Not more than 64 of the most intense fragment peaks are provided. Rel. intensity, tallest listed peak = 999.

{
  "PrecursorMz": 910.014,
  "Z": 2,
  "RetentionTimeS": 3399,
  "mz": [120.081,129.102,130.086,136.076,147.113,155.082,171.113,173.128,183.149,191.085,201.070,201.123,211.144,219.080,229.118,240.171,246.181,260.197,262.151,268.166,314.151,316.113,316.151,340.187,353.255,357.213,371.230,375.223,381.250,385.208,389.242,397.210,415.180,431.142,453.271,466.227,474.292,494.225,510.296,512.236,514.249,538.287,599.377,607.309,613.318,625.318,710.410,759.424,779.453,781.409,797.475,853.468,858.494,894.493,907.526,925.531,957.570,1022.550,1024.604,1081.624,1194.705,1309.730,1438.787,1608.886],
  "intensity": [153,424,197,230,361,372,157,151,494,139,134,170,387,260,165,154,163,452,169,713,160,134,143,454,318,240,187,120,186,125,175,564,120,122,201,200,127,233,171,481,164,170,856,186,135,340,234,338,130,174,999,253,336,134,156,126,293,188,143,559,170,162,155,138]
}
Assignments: y1-H2O 129.10, y1-NH3 130.09, y1 147.11, int PG 155.08, int GL 171.11, a2 183.15, int DL-CO 201.12, b2 211.14, int DL 229.12, a3 240.17, y2 260.20, b3 268.17, int PLE 340.19, a4 353.26, y3-H2O 371.23, b4 381.25, int DLGV 385.21, y3 389.24, int PGLE 397.21, int GLED 415.18, int PLEL 453.27, b5 510.30, int PGLED 512.24, int PTPLE 538.29, y5 599.38, b6-H2O 607.31, b6 625.32, y7 797.48, y16^2 853.47, b9 894.49, y8-H2O 907.53, y8 925.53, b10 1022.55, y9 1024.60, y10 1081.62, y11 1194.71, y12 1309.73, y13 1438.79, y15 1608.89
Suggested sequence: LPGLEDLGVQPTPLELK (99%)
Intensity explained: 72%
Bond coverage: 14 of 16
Organism: Mus musculus
Specificity: one end was not made by the enzyme
Residues the ladder does not order: P11-T12, P13-L14

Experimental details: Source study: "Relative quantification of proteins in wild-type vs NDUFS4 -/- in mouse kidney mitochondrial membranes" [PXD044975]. Source organism: Mus musculus. The peptides result from digestion with trypsin. Recorded with HCD fragmentation (instrument: Q Exactive HF).